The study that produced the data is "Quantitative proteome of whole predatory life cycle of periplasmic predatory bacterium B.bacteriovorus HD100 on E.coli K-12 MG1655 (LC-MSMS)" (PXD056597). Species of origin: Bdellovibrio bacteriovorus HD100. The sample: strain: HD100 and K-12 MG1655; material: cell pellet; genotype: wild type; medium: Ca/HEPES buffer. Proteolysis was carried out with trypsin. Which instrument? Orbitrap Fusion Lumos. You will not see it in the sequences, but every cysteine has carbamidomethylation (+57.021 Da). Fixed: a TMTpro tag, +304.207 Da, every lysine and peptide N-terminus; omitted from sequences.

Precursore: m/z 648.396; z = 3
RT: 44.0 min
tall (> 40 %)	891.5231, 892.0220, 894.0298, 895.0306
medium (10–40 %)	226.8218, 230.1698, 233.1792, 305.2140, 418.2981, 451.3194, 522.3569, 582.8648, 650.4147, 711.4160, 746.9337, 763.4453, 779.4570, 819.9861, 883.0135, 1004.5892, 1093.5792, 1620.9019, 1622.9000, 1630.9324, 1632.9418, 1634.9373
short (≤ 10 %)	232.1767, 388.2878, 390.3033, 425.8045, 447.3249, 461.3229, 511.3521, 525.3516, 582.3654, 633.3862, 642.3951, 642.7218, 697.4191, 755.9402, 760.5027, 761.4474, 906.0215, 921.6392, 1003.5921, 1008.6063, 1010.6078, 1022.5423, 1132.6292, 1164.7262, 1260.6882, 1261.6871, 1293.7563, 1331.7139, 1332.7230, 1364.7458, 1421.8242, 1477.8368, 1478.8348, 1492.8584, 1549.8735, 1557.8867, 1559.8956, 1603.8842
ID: LKAQDEQAK
ID confidence: 99%
Modifications: only the fixed ones | Molecular formula: C67[13C]21H150N16[15N]6O25 | Share of listed intensity explained: 33% | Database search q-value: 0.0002 | Organism: Bdellovibrio bacteriovorus
Peak identities: 582.8648 is b5++, 779.4570 is y4, 522.3569 is y2, 451.3194 is y1, 418.2981 is b1, 711.4160 is b7++, 305.2140 is whole tag, 650.4147 is y3, 763.4453 is y8++, 746.9337 is b8++, 1093.5792 is y7, 525.3516 is b4++, 642.7218 is p-NH3+++, 425.8045 is b2++, 461.3229 is b3++, 1164.7262 is b5, 633.3862 is y3-NH3, 390.3033 is a1, 1022.5423 is y6, 642.3951 is p-H2O+++, 1421.8242 is b7, 1293.7563 is b6, 761.4474 is y4-H2O, 921.6392 is b3, 1492.8584 is b8